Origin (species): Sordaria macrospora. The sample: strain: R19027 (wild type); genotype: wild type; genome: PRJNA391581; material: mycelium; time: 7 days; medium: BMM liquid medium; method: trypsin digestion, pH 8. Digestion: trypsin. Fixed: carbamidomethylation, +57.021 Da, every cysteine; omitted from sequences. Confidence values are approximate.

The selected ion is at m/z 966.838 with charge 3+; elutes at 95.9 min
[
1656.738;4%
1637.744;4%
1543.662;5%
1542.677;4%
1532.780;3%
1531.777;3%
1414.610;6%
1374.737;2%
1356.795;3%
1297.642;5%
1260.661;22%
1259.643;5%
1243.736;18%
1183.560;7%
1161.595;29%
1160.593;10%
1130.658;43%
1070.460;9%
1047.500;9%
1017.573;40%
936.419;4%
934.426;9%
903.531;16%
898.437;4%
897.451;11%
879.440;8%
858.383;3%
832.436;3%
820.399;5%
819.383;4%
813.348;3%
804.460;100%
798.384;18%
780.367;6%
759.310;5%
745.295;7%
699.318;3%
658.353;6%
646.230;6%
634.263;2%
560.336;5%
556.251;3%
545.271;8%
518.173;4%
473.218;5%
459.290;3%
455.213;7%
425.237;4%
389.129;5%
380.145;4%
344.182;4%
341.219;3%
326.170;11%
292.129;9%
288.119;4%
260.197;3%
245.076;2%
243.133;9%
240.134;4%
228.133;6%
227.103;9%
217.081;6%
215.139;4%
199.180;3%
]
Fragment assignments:
- y2 +IK, 260.197
- y4 +AQ, 459.290
- y5 +T, 560.336
- y7 +PF, 804.460
- y8 +V, 903.531
- y9 +N, 1017.573
- y10 +I, 1130.658
- y11 +I, 1243.736
- b2 +LE, 243.133
- b3 +T, 344.182
- b4 +E, 473.218
- b6 +PE, 699.318
- b7 +V, 798.384
- b8 +V, 897.451
- b13, 1414.610
- b14 +Q, 1542.677
- b3-H2O, 326.170
- b4-H2O, 455.213
- b7-H2O, 780.367
- b8-H2O, 879.440
- b15-H2O, 1637.744
- a2, 215.139
- int EP, 227.103
- int IN, 228.133
- int DE, 245.076
- int IIN, 341.219
- int SDAD, 389.129
- int PEVV, 425.237
- int PFTAQ, 545.271
- int PFTAQI, 658.353
Best candidate: LETEPEVVSDADEQLIINVPFTAQIK
Match confidence: 99%
Runners-up: none
Elemental formula: C129H208N30O45; Matched intensity: 64%; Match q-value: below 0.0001; Source protein: PITH domain-containing protein (SMACR_06742, A0A8S8ZSE7); Taxon: Sordaria macrospora; Neutral mass: 2897.492 Da
Apparently also in the isolation window: TDYQFSYIDEDFLVLIDSNGEEKR (3+), giving b2 217.081, b3 380.145, y8 934.426, y9 1047.500, y10 1160.593